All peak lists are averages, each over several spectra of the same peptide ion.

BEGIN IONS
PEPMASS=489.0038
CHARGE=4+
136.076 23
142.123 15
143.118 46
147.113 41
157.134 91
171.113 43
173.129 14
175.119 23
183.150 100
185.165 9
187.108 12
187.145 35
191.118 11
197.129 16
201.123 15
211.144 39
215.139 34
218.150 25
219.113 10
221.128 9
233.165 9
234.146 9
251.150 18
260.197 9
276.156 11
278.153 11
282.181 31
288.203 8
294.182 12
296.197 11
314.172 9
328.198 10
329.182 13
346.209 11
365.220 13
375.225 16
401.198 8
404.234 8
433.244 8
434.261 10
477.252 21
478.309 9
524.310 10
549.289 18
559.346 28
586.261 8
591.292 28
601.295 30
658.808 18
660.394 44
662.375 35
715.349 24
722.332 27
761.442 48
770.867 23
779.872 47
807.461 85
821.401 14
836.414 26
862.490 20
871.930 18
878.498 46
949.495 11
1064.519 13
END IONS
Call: PLAIELDHDKVMNMQAK
Confidence: secure, 99%
Could also be: n/a
Modifications: none
Stretches of unproven order: P1-L2
Peak annotations: 147.113 y1 | 183.150 a2 | 201.123 y2-NH3 | 211.144 b2 | 218.150 y2 | 282.181 b3 | 314.172 int. AIE | 328.198 y3-H2O | 329.182 y3-NH3 | 346.209 y3 | 401.198 y10 3+ | 477.252 y4 | 524.310 b5 | 591.292 y5 | 601.295 y10 2+ | 658.808 y11 2+ | 715.349 y12 2+ | 722.332 y6 | 770.867 y13-H2O 2+ | 779.872 y13 2+ | 821.401 y7 | 836.414 y14 2+ | 871.930 y15 2+ | 949.495 y8 | 1064.519 y9

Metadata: Sampled organism(s): Escherichia coli. Tandem mass spectra were obtained by HCD.